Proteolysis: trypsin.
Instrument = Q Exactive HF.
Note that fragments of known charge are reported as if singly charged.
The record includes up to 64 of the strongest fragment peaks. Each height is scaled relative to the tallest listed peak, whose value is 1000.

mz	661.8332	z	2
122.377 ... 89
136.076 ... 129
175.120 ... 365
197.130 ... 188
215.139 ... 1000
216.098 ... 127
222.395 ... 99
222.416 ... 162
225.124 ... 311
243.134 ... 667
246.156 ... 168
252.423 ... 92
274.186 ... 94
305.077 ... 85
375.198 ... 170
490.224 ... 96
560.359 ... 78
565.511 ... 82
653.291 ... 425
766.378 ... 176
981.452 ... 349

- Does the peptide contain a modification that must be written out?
  No, none.

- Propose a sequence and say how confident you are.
  ELVSQIYDEAR
How sure: 0.99

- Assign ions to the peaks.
  immonium Y = 136.076, y1 = 175.120, a2 = 215.139, int(SQ) = 216.098, b2-H2O = 225.124, b2 = 243.134, y2 = 246.156, y3 = 375.198, y4 = 490.224, y5 = 653.291, y6 = 766.378, y8 = 981.452

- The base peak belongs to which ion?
  m/z 215.139 = a2; the first 2 residues (EL), charge 1+, minus CO.